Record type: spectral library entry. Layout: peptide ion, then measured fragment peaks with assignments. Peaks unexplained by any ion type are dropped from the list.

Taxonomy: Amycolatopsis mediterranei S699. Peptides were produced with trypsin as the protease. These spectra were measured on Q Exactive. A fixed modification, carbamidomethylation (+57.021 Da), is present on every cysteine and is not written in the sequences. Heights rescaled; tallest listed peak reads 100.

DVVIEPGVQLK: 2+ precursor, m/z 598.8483
84.0448 3 Imm-E-H2O
84.0813 3 Imm-K-NH3
86.0968 41 Imm-L/I
101.0714 7 Imm-Q
129.1022 13 y1-H2O
147.1129 7 y1
155.0811 3 PG internal
185.1647 33 VI-CO internal
187.1074 89 a2
213.1594 22 VI internal
215.1024 100 b2
243.1352 7 IE internal
254.1501 6 PGV internal
260.1971 3 y2
314.1700 53 b3
370.2443 3 y3-H2O
371.2309 7 y3-NH3
382.2101 15 PGVQ internal
388.2546 8 y3
427.2565 3 b4
495.2916 8 PGVQL internal
544.3398 7 y5
624.3699 2 y6-NH3
641.3973 72 y6
752.4249 14 y7-H2O
770.4391 11 y7
883.5261 11 y8
982.5800 4 y9
P(correct): 99%